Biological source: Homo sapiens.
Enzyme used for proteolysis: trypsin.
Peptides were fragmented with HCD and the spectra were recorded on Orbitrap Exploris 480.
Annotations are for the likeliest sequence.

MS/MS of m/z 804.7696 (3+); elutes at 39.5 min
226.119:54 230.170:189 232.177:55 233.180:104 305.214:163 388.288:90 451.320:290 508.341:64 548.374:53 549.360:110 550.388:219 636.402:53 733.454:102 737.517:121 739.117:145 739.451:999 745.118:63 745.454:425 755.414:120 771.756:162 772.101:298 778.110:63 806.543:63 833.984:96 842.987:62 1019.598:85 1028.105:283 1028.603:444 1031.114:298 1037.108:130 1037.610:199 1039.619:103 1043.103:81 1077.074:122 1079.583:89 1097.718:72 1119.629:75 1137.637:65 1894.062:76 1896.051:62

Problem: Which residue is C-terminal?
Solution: K = lysine.

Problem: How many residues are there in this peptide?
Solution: Peptide length = 9 residues.

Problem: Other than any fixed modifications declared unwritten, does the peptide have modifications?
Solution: Yes, this peptide has a TMTpro tag on the N-terminus, a TMTpro tag on K1, phosphorylation on S2, phosphorylation on S4, a TMTpro tag on K6 and a TMTpro tag on K9.

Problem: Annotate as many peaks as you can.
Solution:
mz,ion
451.32,y1
550.39,y2
305.21,intact tag
737.52,b1
549.36,y4 2+
1097.72,y4
806.54,b2-H3PO4

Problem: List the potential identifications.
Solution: (+304.21)-K(+304.21)S(+79.97)ES(+79.97)DK(+304.21)DVK(+304.21), 99%

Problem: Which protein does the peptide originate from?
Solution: Serine/arginine-rich splicing factor 11 (SRSF11, Q05519), residues 411 to 419.

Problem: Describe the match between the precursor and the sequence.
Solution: +0.5 ppm, based on a calculated m/z of 804.7692.